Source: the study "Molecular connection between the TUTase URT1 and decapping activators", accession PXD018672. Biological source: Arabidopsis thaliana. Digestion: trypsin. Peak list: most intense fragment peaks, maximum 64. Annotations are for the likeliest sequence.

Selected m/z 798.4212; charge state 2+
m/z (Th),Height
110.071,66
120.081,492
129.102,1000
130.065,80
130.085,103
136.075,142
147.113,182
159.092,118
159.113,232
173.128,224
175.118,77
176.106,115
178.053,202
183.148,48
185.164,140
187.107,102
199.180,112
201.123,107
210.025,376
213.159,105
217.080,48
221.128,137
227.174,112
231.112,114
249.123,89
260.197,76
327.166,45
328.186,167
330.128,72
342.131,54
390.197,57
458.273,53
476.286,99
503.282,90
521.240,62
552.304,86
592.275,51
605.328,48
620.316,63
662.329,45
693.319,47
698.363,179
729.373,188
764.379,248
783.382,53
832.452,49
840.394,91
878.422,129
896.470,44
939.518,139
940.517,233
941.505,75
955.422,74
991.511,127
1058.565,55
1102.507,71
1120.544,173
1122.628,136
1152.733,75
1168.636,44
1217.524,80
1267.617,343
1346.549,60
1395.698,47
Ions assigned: 120.08 is immonium F, 129.10 is y_1-H2O+, 130.09 is y_1-NH3+, 136.08 is immonium Y, 147.11 is y_1+, 173.13 is a_2+, 201.12 is b_2+, 260.20 is y_2+, 342.13 is int PDE, 458.27 is b_4-H2O+, 476.29 is b_4+, 552.30 is y_4+, 605.33 is b_5+, 698.36 is y_11++, 764.38 is y_6+, 832.45 is b_7+, 878.42 is y_7+, 991.51 is y_8+, 1120.54 is y_9+, 1267.62 is y_10+, 1395.70 is y_11+
Candidate: SLKFELNPDEYIK
ID confidence: very strong
Calculated monoisotopic mass: 1594.8243 Da | Precursor error: +2.2 ppm | Stretches of unproven order: S1-L2, P8-D9, E10-Y11